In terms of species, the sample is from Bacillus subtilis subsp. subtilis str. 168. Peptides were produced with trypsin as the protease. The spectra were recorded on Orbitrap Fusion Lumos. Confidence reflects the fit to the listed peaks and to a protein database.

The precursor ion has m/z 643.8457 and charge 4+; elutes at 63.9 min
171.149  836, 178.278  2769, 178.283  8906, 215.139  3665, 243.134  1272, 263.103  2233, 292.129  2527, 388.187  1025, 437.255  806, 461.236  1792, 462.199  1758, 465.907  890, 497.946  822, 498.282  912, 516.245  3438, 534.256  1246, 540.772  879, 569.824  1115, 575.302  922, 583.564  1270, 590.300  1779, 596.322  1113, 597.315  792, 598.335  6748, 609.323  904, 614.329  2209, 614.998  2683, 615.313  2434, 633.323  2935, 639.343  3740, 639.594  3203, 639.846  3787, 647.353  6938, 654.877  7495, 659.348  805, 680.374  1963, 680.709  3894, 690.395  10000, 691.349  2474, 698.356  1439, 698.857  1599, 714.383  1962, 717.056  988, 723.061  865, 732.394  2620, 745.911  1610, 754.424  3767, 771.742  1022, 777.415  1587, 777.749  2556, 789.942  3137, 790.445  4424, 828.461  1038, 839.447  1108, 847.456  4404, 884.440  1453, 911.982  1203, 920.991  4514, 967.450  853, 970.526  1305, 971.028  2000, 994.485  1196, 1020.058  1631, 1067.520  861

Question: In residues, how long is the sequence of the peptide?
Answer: 24 amino acid residues.

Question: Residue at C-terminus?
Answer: Lysine [K].

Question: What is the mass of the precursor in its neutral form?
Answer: Multiplying (m/z − 1.00728) by 4 gives a neutral mass of 2571.354 Da.

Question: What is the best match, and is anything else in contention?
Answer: EIYQVVFDAQALGVAHIKPGMTGK
Reliability: 99%

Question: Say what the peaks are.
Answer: 590.300 (y6), 569.824 (y11++), 598.335 (y12++ +G), 654.877 (y13++ +L), 690.395 (y14++ +A), 754.424 (y15++ +Q), 789.942 (y16++ +A), 847.456 (y17++ +D), 920.991 (y18++ +F), 614.329 (y18+++), 970.526 (y19++ +V), 647.353 (y19+++), 1020.058 (y20++ +V), 680.374 (y20+++), 723.061 (y21+++ +Q), 777.415 (y22+++ +Y), 243.134 (b2 +EI), 534.256 (b4 +YQ), 633.323 (b5 +V), 732.394 (b6 +V), 994.485 (b8 +FD), 745.911 (y15-NH3++), 911.982 (y18-H2O++), 388.187 (b3-H2O), 516.245 (b4-H2O), 615.313 (b5-H2O), 714.383 (b6-H2O), 215.139 (a2), 639.343 (parent-H2O++++), 639.594 (parent-NH3++++), 263.103 (int FD), 292.129 (int YQ), 462.199 (int FDAQ), 639.846 (parent-NH3++++ M+1), 680.709 (y20+++ M+1), 777.749 (y22+++ M+1), 790.445 (y16++ M+1), 971.028 (y19++ M+1)